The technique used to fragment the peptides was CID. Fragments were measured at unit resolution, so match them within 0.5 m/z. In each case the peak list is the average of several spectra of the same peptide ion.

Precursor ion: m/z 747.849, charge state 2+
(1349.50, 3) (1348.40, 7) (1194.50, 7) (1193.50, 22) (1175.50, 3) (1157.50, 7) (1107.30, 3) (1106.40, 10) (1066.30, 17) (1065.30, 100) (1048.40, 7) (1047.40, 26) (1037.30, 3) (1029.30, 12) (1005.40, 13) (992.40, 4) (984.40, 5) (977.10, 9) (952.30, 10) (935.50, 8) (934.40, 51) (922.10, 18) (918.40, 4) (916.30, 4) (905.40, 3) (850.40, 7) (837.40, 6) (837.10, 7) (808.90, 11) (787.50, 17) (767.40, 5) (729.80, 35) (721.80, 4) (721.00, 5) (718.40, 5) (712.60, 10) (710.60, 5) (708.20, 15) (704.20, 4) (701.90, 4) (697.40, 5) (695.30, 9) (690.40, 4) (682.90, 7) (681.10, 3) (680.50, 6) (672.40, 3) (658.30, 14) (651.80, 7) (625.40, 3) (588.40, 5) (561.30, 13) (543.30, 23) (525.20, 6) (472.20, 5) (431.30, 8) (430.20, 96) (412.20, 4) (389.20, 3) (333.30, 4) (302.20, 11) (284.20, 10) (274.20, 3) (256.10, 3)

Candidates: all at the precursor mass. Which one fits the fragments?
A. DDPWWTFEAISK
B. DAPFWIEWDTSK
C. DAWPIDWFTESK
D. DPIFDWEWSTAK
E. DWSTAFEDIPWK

E.

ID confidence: 0.99
Assignments: 274.20 a(2); 302.20 b(2); 389.20 b(3); 412.20 y(3)-H2O; 430.20 y(3); 431.30 y(3) iso1; 472.20 b(4)-H2O; 525.20 y(4)-H2O; 543.30 y(4); 561.30 b(5); 658.30 y(5); 708.20 b(6); 787.50 y(6); 837.40 b(7); 916.30 y(7)-H2O; 934.40 y(7); 935.50 y(7) iso1; 952.30 b(8); 1005.40 y(8); 1047.40 b(9)-H2O; 1065.30 b(9); 1066.30 b(9) iso1; 1106.40 y(9); 1107.30 y(9) iso1; 1175.50 y(10)-H2O; 1193.50 y(10); 1194.50 y(10) iso1; 1348.40 b(11); 1349.50 b(11) iso1